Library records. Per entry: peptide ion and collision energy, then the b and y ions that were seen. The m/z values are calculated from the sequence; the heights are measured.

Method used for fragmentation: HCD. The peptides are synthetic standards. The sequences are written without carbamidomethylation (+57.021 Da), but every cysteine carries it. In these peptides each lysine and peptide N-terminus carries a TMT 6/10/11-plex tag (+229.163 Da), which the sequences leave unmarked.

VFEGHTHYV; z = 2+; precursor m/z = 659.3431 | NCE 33
mz 281.150 intensity 17 annotation y2, mz 329.239 intensity 22 annotation b1, mz 400.219 intensity 18 annotation b5^2, mz 418.208 intensity 52 annotation y3, mz 450.742 intensity 30 annotation b6^2, mz 476.307 intensity 9 annotation b2,
mz 519.272 intensity 100 annotation b7^2, mz 600.804 intensity 41 annotation b8^2, mz 605.350 intensity 21 annotation b3, mz 662.371 intensity 24 annotation b4, mz 799.430 intensity 50 annotation b5, mz 900.478 intensity 62 annotation b6,
mz 989.448 intensity 7 annotation y8

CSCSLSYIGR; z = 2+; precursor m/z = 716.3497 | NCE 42
mz 175.119 intensity 100 annotation y1, mz 232.140 intensity 29 annotation y2, mz 345.224 intensity 19 annotation y3, mz 390.201 intensity 43 annotation b1, mz 477.233 intensity 21 annotation b2, mz 508.288 intensity 16 annotation y4,
mz 595.320 intensity 17 annotation y5, mz 637.264 intensity 36 annotation b3, mz 708.404 intensity 10 annotation y6, mz 724.296 intensity 72 annotation b4, mz 795.436 intensity 14 annotation y7, mz 837.380 intensity 40 annotation b5,
mz 924.412 intensity 69 annotation b6, mz 955.467 intensity 9 annotation y8, mz 1042.499 intensity 25 annotation y9, mz 1087.475 intensity 10 annotation b7

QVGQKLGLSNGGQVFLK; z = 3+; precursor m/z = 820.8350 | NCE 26
mz 120.081 intensity 3 annotation imm F, mz 358.229 intensity 65 annotation b1, mz 376.276 intensity 86 annotation y1, mz 457.297 intensity 30 annotation b2, mz 489.360 intensity 54 annotation y2, mz 500.321 intensity 35 annotation b5^2,
mz 514.319 intensity 11 annotation b3, mz 556.863 intensity 32 annotation b6^2, mz 585.374 intensity 51 annotation b7^2, mz 636.428 intensity 89 annotation y3, mz 641.916 intensity 49 annotation b8^2, mz 685.432 intensity 32 annotation b9^2,
mz 735.497 intensity 41 annotation y4, mz 742.453 intensity 43 annotation b10^2, mz 770.964 intensity 19 annotation b11^2, mz 799.475 intensity 32 annotation b12^2, mz 863.504 intensity 100 annotation b13^2, mz 910.064 intensity 11 annotation y13^2,
mz 913.038 intensity 49 annotation b14^2, mz 920.577 intensity 16 annotation y6, mz 974.093 intensity 8 annotation y14^2, mz 977.598 intensity 32 annotation y7, mz 986.573 intensity 32 annotation b15^2, mz 999.635 intensity 11 annotation b5,
mz 1002.604 intensity 32 annotation y15^2, mz 1043.115 intensity 14 annotation b16^2, mz 1052.138 intensity 38 annotation y16^2, mz 1091.641 intensity 19 annotation y8, mz 1112.719 intensity 11 annotation b6, mz 1169.741 intensity 8 annotation b7,
mz 1178.673 intensity 32 annotation y9, mz 1282.825 intensity 8 annotation b8, mz 1291.757 intensity 8 annotation y10, mz 1348.779 intensity 24 annotation y11, mz 1369.857 intensity 5 annotation b9, mz 1461.863 intensity 14 annotation y12,
mz 1597.943 intensity 3 annotation b12, mz 1726.001 intensity 3 annotation b13

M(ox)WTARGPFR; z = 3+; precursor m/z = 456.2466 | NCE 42
mz 175.119 intensity 100 annotation y1, mz 210.124 intensity 10 annotation y3^2, mz 238.634 intensity 3 annotation y4^2, mz 316.685 intensity 5 annotation y5^2, mz 322.187 intensity 17 annotation y2, mz 352.204 intensity 93 annotation y6^2,
mz 377.206 intensity 14 annotation b1, mz 402.727 intensity 10 annotation y7^2, mz 419.240 intensity 24 annotation y3, mz 474.750 intensity 3 annotation b6^2, mz 476.262 intensity 89 annotation y4, mz 495.767 intensity 29 annotation y8^2,
mz 523.276 intensity 4 annotation b7^2, mz 563.285 intensity 3 annotation b2, mz 664.333 intensity 1 annotation b3, mz 804.448 intensity 6 annotation y7, mz 990.527 intensity 2 annotation y8

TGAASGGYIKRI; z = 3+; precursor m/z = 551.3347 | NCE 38
mz 132.102 intensity 5 annotation y1, mz 288.203 intensity 12 annotation y2, mz 323.234 intensity 5 annotation y3^2, mz 331.218 intensity 36 annotation b1, mz 379.776 intensity 6 annotation y4^2, mz 388.239 intensity 12 annotation b2,
mz 459.276 intensity 55 annotation b3, mz 461.308 intensity 8 annotation y5^2, mz 489.819 intensity 8 annotation y6^2, mz 518.329 intensity 17 annotation y7^2, mz 530.314 intensity 70 annotation b4, mz 561.845 intensity 17 annotation y8^2,
mz 597.364 intensity 21 annotation y9^2, mz 617.346 intensity 29 annotation b5, mz 632.882 intensity 20 annotation y10^2, mz 645.461 intensity 8 annotation y3, mz 661.393 intensity 95 annotation y11^2, mz 674.367 intensity 26 annotation b6,
mz 682.901 intensity 47 annotation b10^2, mz 731.389 intensity 100 annotation b7, mz 758.545 intensity 6 annotation y4, mz 894.452 intensity 52 annotation b8, mz 1007.536 intensity 5 annotation b9, mz 1035.651 intensity 11 annotation y7,
mz 1122.683 intensity 15 annotation y8, mz 1193.720 intensity 6 annotation y9

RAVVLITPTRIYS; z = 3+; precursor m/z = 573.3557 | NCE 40
mz 106.050 intensity 3 annotation y1, mz 193.639 intensity 11 annotation b1^2, mz 229.158 intensity 11 annotation b2^2, mz 269.113 intensity 7 annotation y2, mz 278.692 intensity 22 annotation b3^2, mz 320.177 intensity 4 annotation y5^2,
mz 328.226 intensity 49 annotation b4^2, mz 368.703 intensity 17 annotation y6^2, mz 384.768 intensity 100 annotation b5^2, mz 386.271 intensity 6 annotation b1, mz 419.227 intensity 1 annotation y7^2, mz 441.310 intensity 38 annotation b6^2,
mz 457.308 intensity 4 annotation b2, mz 491.834 intensity 30 annotation b7^2, mz 538.298 intensity 2 annotation y4, mz 540.361 intensity 7 annotation b8^2, mz 556.377 intensity 17 annotation b3, mz 590.884 intensity 4 annotation b9^2,
mz 639.346 intensity 9 annotation y5, mz 655.445 intensity 42 annotation b4, mz 668.935 intensity 2 annotation b10^2, mz 725.477 intensity 1 annotation b11^2, mz 736.399 intensity 88 annotation y6, mz 768.529 intensity 48 annotation b5,
mz 837.446 intensity 43 annotation y7, mz 881.613 intensity 8 annotation b6, mz 950.531 intensity 20 annotation y8, mz 982.661 intensity 5 annotation b7, mz 1063.615 intensity 7 annotation y9, mz 1162.683 intensity 3 annotation y10

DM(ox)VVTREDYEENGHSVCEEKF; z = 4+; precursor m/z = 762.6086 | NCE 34
mz 166.086 intensity 3 annotation y1, mz 345.197 intensity 22 annotation b1, mz 471.234 intensity 7 annotation y5^2, mz 492.233 intensity 7 annotation b2, mz 523.344 intensity 47 annotation y2, mz 591.301 intensity 8 annotation b3,
mz 596.297 intensity 30 annotation b8^2, mz 619.616 intensity 16 annotation y13^3, mz 632.813 intensity 11 annotation y8^2, mz 640.958 intensity 19 annotation b14^3, mz 652.387 intensity 43 annotation y3, mz 661.324 intensity 10 annotation y9^2,
mz 669.969 intensity 27 annotation b15^3, mz 677.829 intensity 8 annotation b9^2, mz 690.369 intensity 5 annotation b4, mz 702.992 intensity 3 annotation b16^3, mz 718.346 intensity 4 annotation y10^2, mz 742.350 intensity 67 annotation b10^2,
mz 756.335 intensity 4 annotation b17^3, mz 781.429 intensity 38 annotation y4, mz 806.872 intensity 29 annotation b11^2, mz 863.893 intensity 29 annotation b12^2, mz 892.404 intensity 93 annotation b13^2, mz 928.920 intensity 9 annotation y13^2,
mz 941.460 intensity 100 annotation y5, mz 1040.528 intensity 44 annotation y6, mz 1127.560 intensity 51 annotation y7

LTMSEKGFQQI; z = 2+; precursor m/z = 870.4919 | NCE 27
mz 260.160 intensity 5 annotation y2, mz 343.254 intensity 48 annotation b1, mz 388.219 intensity 4 annotation y3, mz 444.302 intensity 18 annotation b2, mz 574.841 intensity 22 annotation b6^2, mz 575.342 intensity 24 annotation b3,
mz 592.309 intensity 1 annotation y5, mz 603.352 intensity 11 annotation b7^2, mz 662.374 intensity 6 annotation b4, mz 676.886 intensity 26 annotation b8^2, mz 699.368 intensity 2 annotation y10^2, mz 740.915 intensity 70 annotation b9^2,
mz 791.417 intensity 25 annotation b5, mz 804.945 intensity 100 annotation b10^2, mz 949.567 intensity 15 annotation y6, mz 1078.609 intensity 5 annotation y7, mz 1148.675 intensity 5 annotation b6, mz 1165.641 intensity 10 annotation y8,
mz 1296.682 intensity 6 annotation y9, mz 1352.765 intensity 6 annotation b8, mz 1397.730 intensity 16 annotation y10, mz 1480.823 intensity 3 annotation b9

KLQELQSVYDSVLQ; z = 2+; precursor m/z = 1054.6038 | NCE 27
mz 147.076 intensity 11 annotation y1, mz 260.160 intensity 31 annotation y2, mz 359.229 intensity 3 annotation y3, mz 446.261 intensity 3 annotation y4, mz 561.288 intensity 2 annotation y5, mz 587.428 intensity 6 annotation b1,
mz 643.398 intensity 10 annotation b7^2, mz 692.932 intensity 29 annotation b8^2, mz 700.512 intensity 3 annotation b2, mz 724.351 intensity 10 annotation y6, mz 774.464 intensity 19 annotation b9^2, mz 828.571 intensity 3 annotation b3,
mz 831.977 intensity 74 annotation b10^2, mz 875.493 intensity 72 annotation b11^2, mz 925.027 intensity 100 annotation b12^2, mz 957.613 intensity 7 annotation b4, mz 981.569 intensity 100 annotation b13^2, mz 1038.510 intensity 2 annotation y9,
mz 1070.697 intensity 7 annotation b5, mz 1198.756 intensity 8 annotation b6, mz 1285.788 intensity 3 annotation b7, mz 1384.856 intensity 8 annotation b8, mz 1547.920 intensity 2 annotation b9, mz 1662.947 intensity 2 annotation b10,
mz 1849.047 intensity 1 annotation b12

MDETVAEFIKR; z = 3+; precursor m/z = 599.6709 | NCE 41
mz 175.119 intensity 85 annotation y1, mz 266.692 intensity 5 annotation y2^2, mz 323.234 intensity 6 annotation y3^2, mz 361.211 intensity 25 annotation b1, mz 396.768 intensity 61 annotation y4^2, mz 461.290 intensity 6 annotation y5^2,
mz 476.238 intensity 73 annotation b2, mz 496.808 intensity 11 annotation y6^2, mz 532.377 intensity 8 annotation y2, mz 546.342 intensity 11 annotation y7^2, mz 596.866 intensity 20 annotation y8^2, mz 605.280 intensity 66 annotation b3,
mz 645.461 intensity 7 annotation y3, mz 661.388 intensity 39 annotation y9^2, mz 706.328 intensity 100 annotation b4, mz 718.901 intensity 31 annotation y10^2, mz 792.529 intensity 16 annotation y4, mz 805.396 intensity 56 annotation b5,
mz 811.947 intensity 29 annotation b10^2, mz 876.433 intensity 44 annotation b6, mz 921.572 intensity 18 annotation y5, mz 992.609 intensity 41 annotation y6, mz 1005.476 intensity 53 annotation b7, mz 1091.677 intensity 13 annotation y7,
mz 1152.544 intensity 17 annotation b8, mz 1192.725 intensity 10 annotation y8, mz 1265.629 intensity 6 annotation b9, mz 1321.768 intensity 4 annotation y9, mz 1436.795 intensity 8 annotation y10

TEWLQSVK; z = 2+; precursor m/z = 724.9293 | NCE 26
mz 331.218 intensity 41 annotation b1, mz 376.276 intensity 72 annotation y1, mz 460.260 intensity 100 annotation b2, mz 475.344 intensity 23 annotation y2, mz 562.376 intensity 63 annotation y3, mz 646.340 intensity 50 annotation b3,
mz 690.435 intensity 58 annotation y4, mz 759.424 intensity 51 annotation b4, mz 803.519 intensity 60 annotation y5, mz 887.482 intensity 64 annotation b5, mz 974.514 intensity 27 annotation b6, mz 989.598 intensity 98 annotation y6,
mz 1073.583 intensity 36 annotation b7, mz 1118.641 intensity 54 annotation y7

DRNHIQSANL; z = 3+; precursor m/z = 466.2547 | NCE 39
mz 132.102 intensity 25 annotation y1, mz 246.145 intensity 7 annotation y2, mz 251.153 intensity 3 annotation b2^2, mz 308.174 intensity 8 annotation b3^2, mz 317.182 intensity 1 annotation y3, mz 345.197 intensity 12 annotation b1,
mz 376.704 intensity 89 annotation b4^2, mz 433.246 intensity 65 annotation b5^2, mz 497.275 intensity 100 annotation b6^2, mz 501.298 intensity 4 annotation b2, mz 526.783 intensity 37 annotation y9^2, mz 540.791 intensity 62 annotation b7^2,
mz 576.310 intensity 22 annotation b8^2, mz 615.341 intensity 4 annotation b3, mz 633.331 intensity 28 annotation b9^2, mz 752.400 intensity 13 annotation b4, mz 865.484 intensity 5 annotation b5

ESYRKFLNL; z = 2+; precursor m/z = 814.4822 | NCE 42
mz 132.102 intensity 8 annotation y1, mz 246.145 intensity 16 annotation y2, mz 359.213 intensity 100 annotation b1, mz 446.245 intensity 58 annotation b2, mz 561.837 intensity 11 annotation b5^2, mz 609.308 intensity 33 annotation b3,
mz 635.379 intensity 49 annotation y8^2, mz 691.913 intensity 35 annotation b7^2, mz 748.935 intensity 56 annotation b8^2, mz 765.409 intensity 72 annotation b4, mz 863.555 intensity 24 annotation y5, mz 1182.720 intensity 13 annotation y7,
mz 1269.736 intensity 24 annotation b6